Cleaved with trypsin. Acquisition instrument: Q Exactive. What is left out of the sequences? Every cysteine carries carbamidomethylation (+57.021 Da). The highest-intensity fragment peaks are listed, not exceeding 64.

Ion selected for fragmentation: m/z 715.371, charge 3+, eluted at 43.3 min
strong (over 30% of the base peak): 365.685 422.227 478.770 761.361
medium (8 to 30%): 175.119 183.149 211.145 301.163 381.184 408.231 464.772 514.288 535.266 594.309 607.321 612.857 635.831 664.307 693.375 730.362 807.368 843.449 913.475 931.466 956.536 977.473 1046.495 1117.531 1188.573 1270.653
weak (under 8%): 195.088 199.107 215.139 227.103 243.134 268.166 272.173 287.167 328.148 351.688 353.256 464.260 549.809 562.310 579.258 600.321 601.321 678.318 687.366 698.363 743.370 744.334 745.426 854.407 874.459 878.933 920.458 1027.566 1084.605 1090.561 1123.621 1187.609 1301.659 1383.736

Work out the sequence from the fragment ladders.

The precursor ion at m/z 715.371 carries charge 3+, so its neutral mass is 2143.091 Da.

y series, read from the C-terminus, beginning at water plus a proton (19.018):
y1 175.119: +156.101 = R
y ion 535.266: +360.147 = a gap that this step does not resolve
y ion 664.307: +129.041 = E
y ion 761.361: +97.054 = P
y ion 931.466: +170.105 = possibly A + V, or G + L/I
y ion 1046.495: +115.029 = D
y ion 1117.531: +71.036 = A
y ion 1188.573: +71.042 = A
y ion 1301.659: +113.086 = L/I
How far from the last y ion to MH+? 842.44 = a gap that this step does not resolve

We read the b series from the N-terminus, starting from a proton (1.007):
b2 195.088: +194.081 = possibly G + H
b ion 464.260: +269.172 = possibly L/I + R
b ion 601.321: +137.061 = H
b ion 730.362: +129.041 = E
b ion 843.449: +113.087 = L/I
b ion 956.536: +113.087 = L/I
b ion 1027.566: +71.030 = A
b ion 1270.653: +243.087 = possibly D + Q, or E + N, or G + W
b ion 1383.736: +113.083 = L/I

b 1270.653 plus y 931.466 differs from the neutral mass plus two protons by 57.01 = G

Reading, N- to C-terminus: [194.081 Da][269.172 Da]HELLAADGLPE[360.147 Da]R (unresolved stretches are given as masses). Any L could be I.

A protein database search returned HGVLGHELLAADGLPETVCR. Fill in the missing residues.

- HG: calculated 194.080, observed 194.081
- VLG: calculated 269.174, observed 269.172
- TVC[Carbamidomethyl]: calculated 360.147, observed 360.147
The whole peptide comes to 2143.084 Da, against 2143.091 measured.

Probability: 99%
What each peak is: y1 (175.119), int. LP-CO (183.149), b2 (195.088), int. PE-CO (199.107), int. LP (211.145), int. EL-CO (215.139), int. PE (227.103), int. EL (243.134), int. GLP (268.166), b6++ (301.163), int. PET (328.148), b7++ (365.685), y6++ (381.184), b8++ (422.227), b5 (464.260), b9++ (478.770), b10++ (514.288), y4 (535.266), b11++ (549.809), b6 (601.321), b12++ (607.321), b13++ (635.831), y5 (664.307), b7 (730.362), y6-NH3 (744.334), y6 (761.361), b8 (843.449), y8 (931.466), b9 (956.536), b10 (1027.566), y9 (1046.495), y10 (1117.531), y11 (1188.573), b13 (1270.653), y12 (1301.659), b14 (1383.736)